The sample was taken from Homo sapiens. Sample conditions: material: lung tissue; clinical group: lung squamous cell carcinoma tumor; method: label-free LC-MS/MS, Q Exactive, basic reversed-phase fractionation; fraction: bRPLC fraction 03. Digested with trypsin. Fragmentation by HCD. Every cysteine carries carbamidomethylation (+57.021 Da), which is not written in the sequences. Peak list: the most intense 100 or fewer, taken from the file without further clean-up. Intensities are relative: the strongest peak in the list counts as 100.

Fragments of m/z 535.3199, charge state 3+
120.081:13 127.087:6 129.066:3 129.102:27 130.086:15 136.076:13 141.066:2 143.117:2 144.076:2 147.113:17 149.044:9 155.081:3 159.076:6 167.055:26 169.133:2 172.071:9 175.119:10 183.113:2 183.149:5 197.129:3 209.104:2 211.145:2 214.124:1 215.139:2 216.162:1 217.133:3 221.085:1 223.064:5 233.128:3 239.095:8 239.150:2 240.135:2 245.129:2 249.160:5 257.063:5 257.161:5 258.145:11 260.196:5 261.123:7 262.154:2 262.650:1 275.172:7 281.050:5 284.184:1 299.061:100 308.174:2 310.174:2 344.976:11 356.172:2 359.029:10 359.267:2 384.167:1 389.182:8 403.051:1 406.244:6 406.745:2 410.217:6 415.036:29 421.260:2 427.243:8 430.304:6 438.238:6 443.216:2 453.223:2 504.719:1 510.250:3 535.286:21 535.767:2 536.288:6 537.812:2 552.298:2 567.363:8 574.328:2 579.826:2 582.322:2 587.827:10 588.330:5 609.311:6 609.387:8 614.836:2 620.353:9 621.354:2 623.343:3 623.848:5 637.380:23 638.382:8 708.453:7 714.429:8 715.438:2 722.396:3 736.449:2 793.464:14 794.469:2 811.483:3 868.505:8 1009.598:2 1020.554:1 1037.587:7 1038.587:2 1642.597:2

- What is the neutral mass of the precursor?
  1602.938 Da = 3 × (m/z − 1.00728).

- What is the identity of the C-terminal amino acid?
  K = lysine.

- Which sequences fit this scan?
  (carb)-QVRPIVGPFHAVLK (confidence 99%)

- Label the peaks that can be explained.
  immonium F (120.081), y1-H2O (129.102), y1-NH3 (130.086), a1 (144.076), y1 (147.113), b1 (172.071), b3^2 (214.124), y2 (260.196), b4^2 (262.650), y5^2 (284.184), HAV internal (308.174), FHA internal (356.172), y3 (359.267), y7^2 (406.244), y7^2+i (406.745), b3-NH3 (410.217), b3 (427.243), y4 (430.304), PFHA internal (453.223), y5 (567.363), b10^2 (587.827), b10^2+i (588.330), a5 (609.387), b11-NH3^2 (614.836), b5-NH3 (620.353), b5-NH3+i (621.354), b11^2 (623.343), b5 (637.380), b5+i (638.382), a6 (708.453), y6 (714.429), y6+i (715.438), b6 (736.449), b7 (793.464), b7+i (794.469), y7 (811.483), y8 (868.505), a9 (1009.598), b9-NH3 (1020.554), b9 (1037.587), b9+i (1038.587)

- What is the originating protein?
  Fibulin-1 (FBLN1, P23142), residues 662 to 675.

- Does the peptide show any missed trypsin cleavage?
  Zero.

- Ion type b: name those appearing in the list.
  b1, b3, b4, b5, b6, b7, b9, b10 and b11.